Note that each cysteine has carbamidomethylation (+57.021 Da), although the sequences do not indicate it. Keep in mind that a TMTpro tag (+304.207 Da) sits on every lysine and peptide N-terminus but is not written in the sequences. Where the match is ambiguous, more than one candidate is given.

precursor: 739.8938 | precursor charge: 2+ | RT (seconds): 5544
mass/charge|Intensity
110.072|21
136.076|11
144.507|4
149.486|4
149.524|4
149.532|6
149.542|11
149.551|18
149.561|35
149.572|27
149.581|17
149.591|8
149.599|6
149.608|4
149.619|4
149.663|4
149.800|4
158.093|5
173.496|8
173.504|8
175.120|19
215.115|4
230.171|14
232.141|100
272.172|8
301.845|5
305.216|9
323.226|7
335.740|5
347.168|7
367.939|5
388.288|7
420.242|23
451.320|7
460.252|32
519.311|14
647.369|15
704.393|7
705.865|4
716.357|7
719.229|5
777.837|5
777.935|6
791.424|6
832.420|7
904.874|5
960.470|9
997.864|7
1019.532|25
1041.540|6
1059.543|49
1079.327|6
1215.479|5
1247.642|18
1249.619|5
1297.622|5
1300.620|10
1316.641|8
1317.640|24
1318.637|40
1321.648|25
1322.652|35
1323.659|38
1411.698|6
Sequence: DVQGSLDLDGR
Reliability: very strong, 99%
Precursor error: +2.2 ppm | Share of listed intensity explained: 41% | Neutral mass: 1477.773 Da | Order not fixed by the main ion series: L6-D7
Annotated peaks: 158.09 [y1-NH3]; 175.12 [y1]; 215.12 [y2-NH3]; 232.14 [y2]; 305.22 [cleaved tag]; 347.17 [y3]; 420.24 [b1]; 460.25 [y4]; 519.31 [b2]; 647.37 [b3]; 704.39 [b4]; 791.42 [b5]; 832.42 [y8]; 960.47 [y9]; 1019.53 [b7]; 1041.54 [y10-H2O]; 1059.54 [y10]; 1247.64 [b9]

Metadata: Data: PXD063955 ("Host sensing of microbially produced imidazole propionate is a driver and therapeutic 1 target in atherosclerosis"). Sample source (organism): Mus musculus. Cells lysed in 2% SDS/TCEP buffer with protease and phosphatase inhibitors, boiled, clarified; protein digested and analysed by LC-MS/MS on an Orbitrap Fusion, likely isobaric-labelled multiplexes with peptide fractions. Digestion protease: trypsin. Tandem mass spectra were obtained on Orbitrap Fusion by means of HCD fragmentation.